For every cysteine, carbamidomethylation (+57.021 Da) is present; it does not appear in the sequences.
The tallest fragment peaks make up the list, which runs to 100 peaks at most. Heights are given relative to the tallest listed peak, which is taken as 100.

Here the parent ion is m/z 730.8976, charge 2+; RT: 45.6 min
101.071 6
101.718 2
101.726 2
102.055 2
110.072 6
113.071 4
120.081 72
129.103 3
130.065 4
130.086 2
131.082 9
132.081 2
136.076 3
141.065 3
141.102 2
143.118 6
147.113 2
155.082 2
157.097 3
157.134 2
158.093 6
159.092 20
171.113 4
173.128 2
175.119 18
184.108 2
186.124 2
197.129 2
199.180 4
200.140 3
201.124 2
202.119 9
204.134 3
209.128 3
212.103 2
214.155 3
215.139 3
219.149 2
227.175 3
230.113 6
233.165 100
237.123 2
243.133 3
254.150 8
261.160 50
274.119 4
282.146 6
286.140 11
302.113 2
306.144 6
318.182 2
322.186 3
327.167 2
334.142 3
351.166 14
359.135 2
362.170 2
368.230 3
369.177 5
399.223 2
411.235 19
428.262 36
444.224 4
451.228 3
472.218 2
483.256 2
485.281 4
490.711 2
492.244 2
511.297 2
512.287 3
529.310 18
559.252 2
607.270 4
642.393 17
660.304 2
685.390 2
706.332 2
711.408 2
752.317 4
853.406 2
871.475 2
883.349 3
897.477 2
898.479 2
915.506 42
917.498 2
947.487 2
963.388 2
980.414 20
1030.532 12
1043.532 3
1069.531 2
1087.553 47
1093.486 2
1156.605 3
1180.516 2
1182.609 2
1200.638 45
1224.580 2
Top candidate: FILGDWSLTPGVR
Posterior probability: 99%
PTMs: none
Theoretical neutral mass: 1459.7823 Da
Precursor mass error: -1.2 ppm
Share of listed intensity explained: 73%
Bonds covered: 8 of 12
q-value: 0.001
Protein: TonB-dependent receptor (A1356_04210, A0AA91DGH1)
Residues: 417-429
Residues the ladder does not order: F1-I2, W6-S7, P10-V12
Peak labels: 120.081 [imm F], 129.103 [int. GV-CO], 143.118 [int. LG-CO], 155.082 [int. PG], 157.097 [int. GV], 158.093 [y1-NH3], 159.092 [imm W], 171.113 [int. LG], 173.128 [int. SL-CO], 175.119 [y1], 197.129 [int. LT-H2O], 199.180 [int. IL-CO], 201.124 [int. SL], 215.139 [int. LT], 227.175 [int. IL], 233.165 [a2], 254.150 [int. PGV], 261.160 [b2], 274.119 [int. WS], 286.140 [int. LGD], 302.113 [int. DW], 359.135 [int. GDW], 399.223 [int. ILGD], 411.235 [y4-NH3], 428.262 [y4], 472.218 [int. LGDW], 511.297 [y5-H2O], 512.287 [y5-NH3], 529.310 [y5], 642.393 [y6], 711.408 [y7-H2O], 898.479 [y8-NH3], 915.506 [y8], 1030.532 [y9], 1087.553 [y10], 1200.638 [y11]

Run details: The sample is from Methylomonas sp. The study asks why a single-point mutation (L219M) in alanyl-tRNA synthetase raises lactate tolerance in the methanotroph Methylomonas sp. DH-1. Whole-cell proteomes of strains carrying wild-type AlaRS or AlaRS L219M were compared under normal growth and lactate stress. Recorded for this sample: strain: DH-1; material: cells; medium: nitrate mineral salts medium with 20% methane. enzyme=trypsin. Spectra were acquired by HCD fragmentation; the instrument was Q Exactive Plus.